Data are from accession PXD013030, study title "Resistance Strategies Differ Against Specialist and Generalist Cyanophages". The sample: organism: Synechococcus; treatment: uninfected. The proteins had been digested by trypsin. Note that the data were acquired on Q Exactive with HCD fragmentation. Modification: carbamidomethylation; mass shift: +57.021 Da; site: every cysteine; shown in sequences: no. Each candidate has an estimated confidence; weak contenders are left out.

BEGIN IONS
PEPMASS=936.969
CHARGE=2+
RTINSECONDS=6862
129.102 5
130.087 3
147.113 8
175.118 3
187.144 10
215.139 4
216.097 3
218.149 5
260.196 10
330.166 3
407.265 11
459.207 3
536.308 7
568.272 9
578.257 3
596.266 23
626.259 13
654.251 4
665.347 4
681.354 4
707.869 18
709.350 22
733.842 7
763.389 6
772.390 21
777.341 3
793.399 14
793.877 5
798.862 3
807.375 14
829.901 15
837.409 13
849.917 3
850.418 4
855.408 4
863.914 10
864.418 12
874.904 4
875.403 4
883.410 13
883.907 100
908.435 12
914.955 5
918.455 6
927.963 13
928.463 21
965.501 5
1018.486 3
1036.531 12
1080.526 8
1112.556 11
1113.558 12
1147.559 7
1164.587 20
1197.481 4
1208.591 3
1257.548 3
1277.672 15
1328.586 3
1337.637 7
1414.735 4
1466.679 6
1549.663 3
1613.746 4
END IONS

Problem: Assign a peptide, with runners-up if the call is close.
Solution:
* TIDEHIQKDQEEFLK [confident, 99%]

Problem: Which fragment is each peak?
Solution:
ion	m/z
y1	147.113
y2	260.196
y3	407.265
y4	536.308
y5	665.347
y7	908.435
y8	1036.531
y9	1164.587
y10	1277.672
y11	1414.735
y11²⁺	707.869
y12²⁺	772.390
y13²⁺	829.901
b2	215.139
b3	330.166
b4	459.207
b5	596.266
b6	709.350
b7	837.409
b8	965.501
b9	1080.526
b10	1208.591
b11	1337.637
b12	1466.679
b12²⁺	733.842
b13	1613.746
b13²⁺	807.375
b14²⁺	863.914
y1-H2O	129.102
y1-NH3	130.087
y9-NH3	1147.559
y12-H2O²⁺	763.389
b5-H2O	578.257
b13-NH3²⁺	798.862
b14-NH3²⁺	855.408
a2	187.144
a5	568.272
a6	681.354
precursor-H2O²⁺	927.963
precursor-NH3²⁺	928.463
b14²⁺ isotope	864.418

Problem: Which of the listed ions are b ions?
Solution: b2, b3, b4, b5, b6, b7, b8, b9, b10, b11, b12, b13 and b14.

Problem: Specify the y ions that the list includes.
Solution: y1, y2, y3, y4, y5, y7, y8, y9, y10, y11, y12 and y13.

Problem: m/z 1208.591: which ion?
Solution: m/z 1208.591 represents b10, namely the first 10 residues (TIDEHIQKDQ), charge 1+.